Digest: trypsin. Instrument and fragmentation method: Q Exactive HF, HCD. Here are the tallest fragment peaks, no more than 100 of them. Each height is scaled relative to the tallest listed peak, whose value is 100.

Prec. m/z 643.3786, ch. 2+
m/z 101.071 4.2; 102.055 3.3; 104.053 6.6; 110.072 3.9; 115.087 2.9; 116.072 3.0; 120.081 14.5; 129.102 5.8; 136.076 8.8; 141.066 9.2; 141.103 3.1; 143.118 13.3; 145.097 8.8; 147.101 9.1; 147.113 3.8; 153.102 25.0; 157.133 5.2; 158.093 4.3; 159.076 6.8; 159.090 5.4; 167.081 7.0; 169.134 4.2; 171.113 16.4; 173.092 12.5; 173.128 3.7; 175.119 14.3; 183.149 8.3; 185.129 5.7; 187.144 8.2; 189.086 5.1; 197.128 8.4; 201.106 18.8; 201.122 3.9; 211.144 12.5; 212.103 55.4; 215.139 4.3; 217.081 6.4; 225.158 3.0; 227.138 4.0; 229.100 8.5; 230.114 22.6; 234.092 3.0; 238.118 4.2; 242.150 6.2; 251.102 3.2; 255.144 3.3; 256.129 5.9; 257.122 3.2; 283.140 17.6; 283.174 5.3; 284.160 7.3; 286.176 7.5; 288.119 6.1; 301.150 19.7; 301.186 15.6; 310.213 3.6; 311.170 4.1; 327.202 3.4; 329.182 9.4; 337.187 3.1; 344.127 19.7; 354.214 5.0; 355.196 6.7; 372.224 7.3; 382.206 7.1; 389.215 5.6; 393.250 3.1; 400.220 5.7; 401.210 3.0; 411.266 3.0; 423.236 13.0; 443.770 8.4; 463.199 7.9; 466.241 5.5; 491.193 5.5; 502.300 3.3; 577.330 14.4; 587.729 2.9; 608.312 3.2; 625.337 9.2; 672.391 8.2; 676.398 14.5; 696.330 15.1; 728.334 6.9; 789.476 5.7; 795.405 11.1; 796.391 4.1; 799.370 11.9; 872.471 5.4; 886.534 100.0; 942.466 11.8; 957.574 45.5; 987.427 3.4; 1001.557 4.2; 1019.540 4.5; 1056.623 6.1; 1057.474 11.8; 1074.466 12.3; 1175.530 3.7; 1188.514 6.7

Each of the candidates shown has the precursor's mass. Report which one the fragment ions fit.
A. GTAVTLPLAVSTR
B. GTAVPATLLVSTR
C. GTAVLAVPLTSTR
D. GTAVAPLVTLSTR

(D)
Matched b and y ions stand at 7 for A, 7 for B, 7 for C and 11 for D.

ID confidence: near certain, 99%
Annotation:
b2-H2O	141.066
y1-NH3	158.093
b2	159.076
y1	175.119
b3-H2O	212.103
b3	230.114
internal AVA	242.150
a4	301.186
internal PLV	310.213
b4-H2O	311.170
b4	329.182
a5	372.224
b5-H2O	382.206
b5	400.220
y8²⁺	443.770
y5	577.330
y6	676.398
y7	789.476
y8	886.534
y9	957.574